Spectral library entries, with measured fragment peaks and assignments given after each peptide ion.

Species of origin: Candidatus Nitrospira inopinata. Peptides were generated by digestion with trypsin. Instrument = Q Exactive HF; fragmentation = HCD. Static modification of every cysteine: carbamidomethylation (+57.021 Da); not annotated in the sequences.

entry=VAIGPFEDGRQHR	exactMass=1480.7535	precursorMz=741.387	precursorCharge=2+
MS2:
110.0720 <7> "imm(H)"
116.0710 <5>
127.0871 <6>
143.1183 <14> "a2"
157.1087 <5> "y1-H2O"
171.1132 <27> "b2"
175.1194 <100> "y1"
178.0537 <8>
185.3391 <8>
185.3501 <6>
210.0256 <7>
214.8581 <7>
260.0417 <11>
312.1787 <9> "y2"
327.1837 <42>
341.2202 <5> "b4"
384.6971 <12> "y6^2"
440.2379 <12> "y3"
479.2484 <7> "int GRQH"
489.1980 <11> "int PFED"
497.2596 <6>
541.2639 <6>
546.2199 <13> "int PFEDG"
562.7662 <20> "y9-NH3^2"
569.7749 <18>
571.2799 <24> "y9^2"
582.2721 <5>
582.7665 <5>
591.2773 <43> "y10-NH3^2"
599.7902 <46> "y10^2"
626.3185 <8>
636.3336 <14> "y5-NH3"
647.8198 <23> "y11-NH3^2"
653.3604 <43> "y5"
655.3584 <12>
656.3323 <35> "y11^2"
659.3051 <7>
680.3110 <5>
681.3379 <19>
683.3399 <7> "y12-NH3^2"
690.3948 <9>
691.8503 <20> "y12^2"
698.3645 <65>
707.3134 <5>
711.3691 <10>
719.3945 <5>
720.3732 <6>
724.3439 <40>
732.3809 <40> "parent-H2O^2"
732.8740 <42> "parent-NH3^2"
751.3617 <9> "y6-NH3"
768.3861 <7> "y6"
829.4108 <12> "b8"
880.4046 <7> "y7-NH3"
1027.4688 <6> "y8-NH3"
1042.5491 <6>
1124.5251 <16> "y9-NH3"
1138.5358 <6>
1180.5693 <9> "y10-H2O"
1181.5477 <31> "y10-NH3"
1198.5776 <6> "y10"
1279.6584 <15> "a12"
1307.6517 <47> "b12"
1325.6639 <6>
Confidence: almost certain

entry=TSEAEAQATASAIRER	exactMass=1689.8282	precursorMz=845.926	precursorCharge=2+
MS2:
120.0812 <5>
127.0872 <4>
129.1025 <5>
171.0767 <5> "b2-H2O"
175.1195 <50> "y1"
178.0538 <14>
189.0876 <5> "b2"
201.0873 <5> "int EA"
210.0256 <6>
211.4721 <6>
211.4852 <7>
216.8816 <5>
216.8944 <5>
262.1273 <5>
277.1382 <5>
300.1195 <10> "b3-H2O"
303.4217 <6>
318.1290 <6> "b3"
371.1573 <4> "b4-H2O"
389.1661 <8> "b4"
500.1996 <4> "b5-H2O"
503.2602 <12>
551.2526 <10>
551.8041 <4> "y10^2"
552.2509 <16>
570.2787 <7>
587.3217 <32> "y11^2"
589.2474 <5> "b6"
686.0087 <5>
687.3616 <36> "y13^2"
716.4943 <5>
717.3058 <4> "b7"
731.4158 <4> "y6"
742.4782 <10>
751.8828 <8> "y14^2"
759.5056 <43>
773.4504 <5>
785.4196 <6> "y7-NH3"
785.4896 <31>
788.3438 <4> "b8"
802.4438 <9>
802.5115 <100>
803.4359 <20>
811.4641 <5>
815.4139 <7>
823.9095 <53>
827.9078 <5>
828.4036 <9>
828.4879 <34>
829.4181 <11>
836.9186 <44> "parent-H2O^2"
841.4032 <5>
886.4772 <15> "y8-NH3"
903.4996 <7> "y8"
957.5125 <13> "y9-NH3"
974.5360 <8> "y9"
1085.5707 <9> "y10-NH3"
1102.6005 <5> "y10"
1156.6045 <12> "y11-NH3"
1173.6340 <4> "y11"
1263.6172 <5>
1285.6488 <6> "y12-NH3"
1516.7234 <9> "b15"
1534.7329 <5>
Confidence: almost certain

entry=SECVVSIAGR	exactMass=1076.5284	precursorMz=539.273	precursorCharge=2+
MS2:
84.0452 <10> "imm(E-H2O)"
84.0816 <19>
86.0972 <79> "imm(L/I)"
102.0556 <18> "imm(E)"
104.0534 <9>
105.0666 <5>
110.0719 <19>
112.0874 <6> "imm(R-NH3)"
115.0872 <10>
116.0712 <23>
120.0813 <14>
126.0553 <6>
127.0870 <20>
129.1026 <18>
133.0434 <62> "imm(C(cam))"
136.0760 <13>
143.0820 <7>
145.0611 <6>
154.0502 <9>
155.0818 <7>
158.0929 <5> "y1-NH3"
171.0768 <11>
173.0560 <10>
175.1194 <41> "y1"
177.1026 <7>
189.0874 <42> "a2"
203.1393 <5>
210.0257 <8>
217.0824 <32> "b2"
232.1120 <31> "int CV-CO"
232.1407 <8> "y2"
234.1092 <6>
260.1067 <17> "int CV"
272.6700 <10>
286.1039 <31>
286.1518 <9> "y3-NH3"
303.1783 <16> "y3"
372.7101 <7>
377.1134 <31> "b3"
384.2363 <5>
385.1730 <14>
416.2626 <11> "y4"
421.1846 <5>
433.5820 <14>
433.9166 <12>
476.1810 <5> "b4"
495.8060 <5>
497.3204 <6>
503.2950 <70> "y5"
517.3100 <10>
524.6149 <9>
524.9483 <6>
533.2734 <6>
533.6094 <6>
602.3632 <100> "y6"
620.3893 <5>
626.3637 <7>
627.3662 <8>
701.4320 <42> "y7"
782.4140 <5>
783.4191 <14>
846.4357 <6>
861.4627 <43> "y8"
874.4293 <15>
Confidence: almost certain